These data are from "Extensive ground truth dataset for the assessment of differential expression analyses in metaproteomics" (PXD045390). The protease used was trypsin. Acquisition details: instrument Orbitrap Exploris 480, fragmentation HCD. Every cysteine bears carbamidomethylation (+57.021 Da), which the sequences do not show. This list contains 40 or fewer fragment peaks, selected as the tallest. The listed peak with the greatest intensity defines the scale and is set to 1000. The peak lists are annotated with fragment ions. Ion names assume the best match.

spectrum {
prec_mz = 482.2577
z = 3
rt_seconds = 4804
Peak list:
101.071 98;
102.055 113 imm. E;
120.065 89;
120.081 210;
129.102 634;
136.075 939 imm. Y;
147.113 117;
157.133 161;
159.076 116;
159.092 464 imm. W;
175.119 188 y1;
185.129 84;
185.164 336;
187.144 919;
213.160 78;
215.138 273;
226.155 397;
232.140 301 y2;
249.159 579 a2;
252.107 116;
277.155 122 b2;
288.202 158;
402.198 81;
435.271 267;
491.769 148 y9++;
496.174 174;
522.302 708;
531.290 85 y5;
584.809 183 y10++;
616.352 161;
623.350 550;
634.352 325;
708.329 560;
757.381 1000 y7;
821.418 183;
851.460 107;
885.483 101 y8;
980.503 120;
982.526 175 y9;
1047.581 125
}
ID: LYWPKPEALDGR
Match confidence: almost certain
Alternative assignments: none
PTMs: none | Monoisotopic mass: 1443.7510 Da | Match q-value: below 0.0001 | Order not shown by the fragments: L1-Y2, P6-E7, A8-D10